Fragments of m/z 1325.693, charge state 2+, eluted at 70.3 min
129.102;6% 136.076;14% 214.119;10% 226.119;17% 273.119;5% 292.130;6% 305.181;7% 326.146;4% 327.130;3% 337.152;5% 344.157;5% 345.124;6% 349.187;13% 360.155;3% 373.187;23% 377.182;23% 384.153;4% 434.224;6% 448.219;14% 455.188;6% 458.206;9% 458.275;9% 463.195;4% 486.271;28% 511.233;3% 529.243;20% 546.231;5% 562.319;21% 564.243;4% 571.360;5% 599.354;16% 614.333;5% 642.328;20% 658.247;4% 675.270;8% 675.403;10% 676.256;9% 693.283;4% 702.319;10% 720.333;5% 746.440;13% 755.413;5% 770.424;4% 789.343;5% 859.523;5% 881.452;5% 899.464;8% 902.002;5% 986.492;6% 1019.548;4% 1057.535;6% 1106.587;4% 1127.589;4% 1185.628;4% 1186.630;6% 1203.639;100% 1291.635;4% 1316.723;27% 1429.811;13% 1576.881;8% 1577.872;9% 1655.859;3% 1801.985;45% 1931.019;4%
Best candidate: (carb)-LGYAGNTEPQFIIPSC(cam)IAIKESAK (confidence 99%)
Chemical formula: C118H188N30O37S
Calculated mass: 2649.3472 Da
Protein's organism: Homo sapiens
Residues the ladder does not order: L1-G2, G5-T7, P9-Q10, S22-K24
Fragment matches: y11 = 1203.639; y16 = 1801.985; PQFI internal = 486.271; y12 = 1316.723; b3 = 377.182; PQF internal = 373.187; y5 = 562.319; PSC(cam)IA internal = 529.243; PSC(cam)IAI internal = 642.328; PQ internal = 226.119; PQFII internal = 599.354; Imm-Y = 136.076; b4 = 448.219; y7 = 746.440; a3 = 349.187; y13 = 1429.811; y6 = 675.403; b2 = 214.119; b7-H2O = 702.319; y14 isotope = 1577.872; IPSC(cam) internal = 458.206; y14 = 1576.881; y3 = 305.181; a1 = 129.102; PSC(cam) internal = 345.124; y4 = 434.224; y11-H2O isotope = 1186.630; GYA internal = 292.130; b7 = 720.333; AGNT internal = 344.157; y8 = 859.523; GNT internal = 273.119; y10 = 1106.587; y11-H2O = 1185.628; y17 = 1931.019; y9 = 1019.548

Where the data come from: Sample: Homo sapiens. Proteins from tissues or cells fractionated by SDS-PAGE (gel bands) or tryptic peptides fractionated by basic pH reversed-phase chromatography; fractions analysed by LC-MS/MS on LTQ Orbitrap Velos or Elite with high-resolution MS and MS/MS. Experimental condition: clinical group: histologically normal; time: adult; material: natural killer cells; extract: basic reversed-phase peptide fractionation; method: basic reversed-phase fractionation, LTQ Orbitrap Elite; fraction: 23. The protease here was trypsin. The spectra were recorded with HCD fragmentation.